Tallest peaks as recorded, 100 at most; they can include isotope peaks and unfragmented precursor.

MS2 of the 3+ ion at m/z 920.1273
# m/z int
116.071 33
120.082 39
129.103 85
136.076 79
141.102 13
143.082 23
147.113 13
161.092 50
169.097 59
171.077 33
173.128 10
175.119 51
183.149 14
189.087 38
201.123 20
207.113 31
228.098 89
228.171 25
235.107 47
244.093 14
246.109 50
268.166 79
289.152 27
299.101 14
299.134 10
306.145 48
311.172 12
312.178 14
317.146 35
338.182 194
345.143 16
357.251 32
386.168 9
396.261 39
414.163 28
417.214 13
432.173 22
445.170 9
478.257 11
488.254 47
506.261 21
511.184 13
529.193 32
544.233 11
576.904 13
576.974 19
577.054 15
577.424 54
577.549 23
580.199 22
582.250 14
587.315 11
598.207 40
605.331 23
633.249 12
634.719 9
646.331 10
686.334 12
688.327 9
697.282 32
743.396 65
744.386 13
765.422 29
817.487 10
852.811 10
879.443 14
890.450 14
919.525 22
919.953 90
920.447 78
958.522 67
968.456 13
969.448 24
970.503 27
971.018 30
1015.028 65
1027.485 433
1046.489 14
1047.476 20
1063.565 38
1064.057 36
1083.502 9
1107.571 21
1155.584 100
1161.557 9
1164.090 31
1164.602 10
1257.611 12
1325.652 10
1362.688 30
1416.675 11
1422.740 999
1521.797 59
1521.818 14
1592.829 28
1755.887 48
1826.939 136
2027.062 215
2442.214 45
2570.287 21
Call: STGADNSVSLAYAVPAVKPVTYNDYR
Confidence: very high, 99%
Other candidates: none in contention
Chemical formula: C122H188N32O41 | Calculated mass: 2757.3610 Da | Precursor error: -0.3 ppm | Share of listed intensity explained: 72% | Bonds covered: 17 of 25 | Observed mass: 2757.360 Da | Stretches of unproven order: S1-T2, N6-S7, P15-V17, P19-T21, Y22-D24
Peak labels:
y1 +R: 175.119
y2 +Y: 338.182
y8: 1027.485
y9 +K: 1155.584
y12 +PAV: 1422.740
y13 +V: 1521.797
y14 +A: 1592.829
y15 +Y: 1755.887
y16 +A: 1826.939
y17++ +L: 970.503
y18 +S: 2027.062
y19++ +V: 1063.565
y21++ +NS: 1164.090
y22 +D: 2442.214
y24 +GA: 2570.287
b2 +ST: 189.087
b3 +G: 246.109
b4 +A: 317.146
b5 +D: 432.173
b7 +NS: 633.249
b21++: 1015.028
b2-H2O: 171.077
b3-H2O: 228.098
b4-H2O: 299.134
b5-H2O: 414.163
b6-NH3: 529.193
b15-NH3: 1416.675
a2: 161.092
a4: 289.152
internal-PA-CO: 141.102
internal-PA: 169.097
internal-SL-CO: 173.128
internal-SL: 201.123
internal-AY-CO: 207.113
internal-VK: 228.171
internal-AY: 235.107
internal-GAD: 244.093
internal-AVP: 268.166
internal-AYA: 306.145
internal-TGAD: 345.143
internal-PAVK: 396.261
imm Y: 136.076
y19++ isotope: 1064.057

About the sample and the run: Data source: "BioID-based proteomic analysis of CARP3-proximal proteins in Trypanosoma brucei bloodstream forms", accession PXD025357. Species sampled: Trypanosoma brucei. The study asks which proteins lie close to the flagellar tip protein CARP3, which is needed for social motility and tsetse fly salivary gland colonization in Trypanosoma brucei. Sample details: material: cells; time: bloodstream form. The peptides result from digestion with trypsin. MS instrument: Q Exactive. The peak lists were processed by MaxQuant, which moves fragments of known charge to their 1+ m/z.